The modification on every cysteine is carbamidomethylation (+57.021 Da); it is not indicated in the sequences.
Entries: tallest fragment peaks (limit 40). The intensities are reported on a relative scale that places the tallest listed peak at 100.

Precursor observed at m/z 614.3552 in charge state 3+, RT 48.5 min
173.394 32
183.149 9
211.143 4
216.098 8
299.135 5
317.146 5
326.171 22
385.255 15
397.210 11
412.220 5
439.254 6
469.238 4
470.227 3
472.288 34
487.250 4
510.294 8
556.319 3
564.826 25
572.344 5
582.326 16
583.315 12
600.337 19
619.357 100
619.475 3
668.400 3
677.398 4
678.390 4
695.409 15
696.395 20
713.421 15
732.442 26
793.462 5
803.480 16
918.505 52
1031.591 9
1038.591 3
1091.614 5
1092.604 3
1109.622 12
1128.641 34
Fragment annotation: 183.149 = int. IP-CO; 211.143 = int. IP; 216.098 = b(2); 299.135 = b(3)-H2O; 317.146 = b(3); 326.171 = int. PID; 385.255 = y(3); 397.210 = int. PIDA; 412.220 = b(4)-H2O; 439.254 = int. IPID; 469.238 = b(5)-H2O; 470.227 = b(5)-NH3; 472.288 = y(4); 487.250 = b(5); 510.294 = int. PIDAI; 564.826 = y(10) 2+; 572.344 = a(6); 582.326 = b(6)-H2O; 583.315 = b(6)-NH3; 600.337 = b(6); 619.357 = y(5); 695.409 = b(7)-H2O; 696.395 = b(7)-NH3; 713.421 = b(7); 732.442 = y(6); 803.480 = y(7); 918.505 = y(8); 1031.591 = y(9); 1038.591 = b(10); 1091.614 = b(11)-H2O; 1092.604 = b(11)-NH3; 1109.622 = b(11); 1128.641 = y(10)
Sequence: TNTIGIIPIDAIFSPIR
Match confidence: 99%
Other possibilities: none found
Intensity explained: 91%
Bond coverage: 12 of 16
Organism: Ferrimicrobium acidiphilum
Observed mass: 1840.044 Da

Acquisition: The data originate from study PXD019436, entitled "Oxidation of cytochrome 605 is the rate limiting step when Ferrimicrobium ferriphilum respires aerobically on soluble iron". Taxon: Ferrimicrobium acidiphilum DSM 19497. Recorded for this sample: run type: fraction series; strain: DSM 19497; material: cells; fraction: basic reverse phase fraction 06. The peptides come from proteins digested with trypsin. These are HCD spectra acquired on Orbitrap Fusion.